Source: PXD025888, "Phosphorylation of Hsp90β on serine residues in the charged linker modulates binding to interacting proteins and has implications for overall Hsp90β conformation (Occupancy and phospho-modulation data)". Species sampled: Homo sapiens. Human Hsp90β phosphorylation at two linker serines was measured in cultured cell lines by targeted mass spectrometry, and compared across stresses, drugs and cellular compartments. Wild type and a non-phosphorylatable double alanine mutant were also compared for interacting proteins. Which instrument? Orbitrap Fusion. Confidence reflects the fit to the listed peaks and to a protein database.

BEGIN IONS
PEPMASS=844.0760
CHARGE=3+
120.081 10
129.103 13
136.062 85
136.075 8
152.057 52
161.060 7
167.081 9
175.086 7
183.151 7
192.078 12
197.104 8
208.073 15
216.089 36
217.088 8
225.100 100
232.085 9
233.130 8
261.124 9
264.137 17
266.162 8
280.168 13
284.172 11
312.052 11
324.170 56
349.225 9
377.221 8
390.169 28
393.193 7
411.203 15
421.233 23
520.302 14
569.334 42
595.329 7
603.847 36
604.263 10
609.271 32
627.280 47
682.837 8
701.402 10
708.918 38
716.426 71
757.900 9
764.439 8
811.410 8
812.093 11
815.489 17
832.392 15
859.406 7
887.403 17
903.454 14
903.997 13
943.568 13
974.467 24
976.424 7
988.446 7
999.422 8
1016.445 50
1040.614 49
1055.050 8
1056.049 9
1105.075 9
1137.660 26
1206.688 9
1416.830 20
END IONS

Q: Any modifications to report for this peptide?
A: Yes, modified as follows: phosphorylation on S12 and a heavy SILAC label on K22.

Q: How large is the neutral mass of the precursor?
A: Subtract 1.00728 from the m/z and multiply the result by 3: 2529.206 Da.

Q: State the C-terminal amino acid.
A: K = lysine.

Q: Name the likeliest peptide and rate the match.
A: SHVSSEPYEPIS[+79.9663]PPQVPVVHEK[+8.0142]
Est. probability: 0.99

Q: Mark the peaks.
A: 136.08 = Y immonium; 197.10 = a2; 217.09 = internal-SE; 225.10 = b2; 233.13 = internal-PY-CO; 261.12 = internal-PY; 266.16 = y2-H2O; 284.17 = y2; 324.17 = b3; 390.17 = internal-EPY; 393.19 = b4-H2O; 411.20 = b4; 421.23 = y3; 520.30 = y4; 569.33 = y10++; 603.85 = y11-H3PO4++; 609.27 = b6-H2O; 627.28 = b6; 708.92 = y13-H3PO4++; 716.43 = y6; 757.90 = y13++; 815.49 = y7; 859.41 = a8; 887.40 = b8; 943.57 = y8; 988.45 = a9; 1016.45 = b9; 1040.61 = y9; 1055.05 = y19-H3PO4++; 1137.66 = y10; 1206.69 = y11-H3PO4; 1416.83 = y13-H3PO4

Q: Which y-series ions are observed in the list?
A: y2, y3, y4, y6, y7, y8, y9, y10 and y13.

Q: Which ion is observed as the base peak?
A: Peak at m/z 225.100, assigned b2: the first 2 residues (SH), charge 1+.

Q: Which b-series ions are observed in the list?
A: b2, b3, b4, b6, b8 and b9.

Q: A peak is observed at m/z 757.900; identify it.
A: The ion at m/z 757.900 is y13++, corresponding to the last 13 residues (PISPPQVPVVHEK), charge 2+.